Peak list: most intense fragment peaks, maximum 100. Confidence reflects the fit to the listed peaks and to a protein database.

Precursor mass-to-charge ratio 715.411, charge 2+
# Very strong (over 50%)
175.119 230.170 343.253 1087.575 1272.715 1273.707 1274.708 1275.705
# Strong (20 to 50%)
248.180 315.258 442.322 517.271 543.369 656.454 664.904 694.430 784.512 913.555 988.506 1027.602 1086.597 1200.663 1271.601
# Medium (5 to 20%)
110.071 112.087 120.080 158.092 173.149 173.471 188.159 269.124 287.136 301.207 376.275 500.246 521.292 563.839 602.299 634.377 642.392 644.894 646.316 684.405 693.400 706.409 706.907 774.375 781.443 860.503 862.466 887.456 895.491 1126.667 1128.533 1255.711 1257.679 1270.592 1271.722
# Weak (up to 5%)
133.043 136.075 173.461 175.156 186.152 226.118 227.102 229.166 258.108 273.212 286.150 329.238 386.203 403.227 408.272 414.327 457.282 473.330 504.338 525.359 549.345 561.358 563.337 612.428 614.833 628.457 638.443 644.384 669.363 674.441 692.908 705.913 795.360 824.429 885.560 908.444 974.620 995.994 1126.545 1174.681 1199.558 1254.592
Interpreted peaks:
112.087 → R-NH3 immonium
158.092 → y1-NH3
175.119 → y1
230.170 → intact tag
258.108 → QE internal
286.150 → y2-H2O
287.136 → y2-NH3
315.258 → a1
343.253 → b1
386.203 → y3-NH3
403.227 → y3
414.327 → a2
442.322 → b2
500.246 → y4-NH3
517.271 → y4
525.359 → b3-H2O
543.369 → b3
628.457 → a4
638.443 → b4-H2O
646.316 → y5
656.454 → b4
706.409 → p-H2O++
706.907 → p-NH3++
774.375 → y6
784.512 → b5
885.560 → a6
887.456 → y7
913.555 → b6
988.506 → y8
1027.602 → b7
1087.575 → y9
1126.667 → b8
1255.711 → b9
Sequences that fit:
- (tmt)-LVTIQENVER | 99%
Monoisotopic mass: 1428.8139 Da
Intensity explained: 49%
Bonds covered: 9 of 9
Species: Chaetomium thermophilum
Precursor neutral mass: 1428.807 Da
Probably co-isolated: (tmt)-LPEGELGQK(tmt), charge 2, m/z 714.93; its peaks: y1 376.275, y3 561.358, y4 674.441, y6 860.503, y8 1086.597

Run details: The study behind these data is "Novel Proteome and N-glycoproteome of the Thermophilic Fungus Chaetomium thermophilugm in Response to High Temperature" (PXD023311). Sample origin: Thermochaetoides thermophila. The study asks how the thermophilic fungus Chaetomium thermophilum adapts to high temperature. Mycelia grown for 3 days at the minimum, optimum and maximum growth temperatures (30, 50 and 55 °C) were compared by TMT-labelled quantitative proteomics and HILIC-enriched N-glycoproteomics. Conditions of this sample: strain: CGMCC 3.17990; material: mycelium; medium: CCM medium; time: 3 days growth; temperature: 30, 50 and 55 °C mixed in one TMT set; fraction: 15. Enzyme: trypsin. Instrument: Q Exactive Plus, HCD.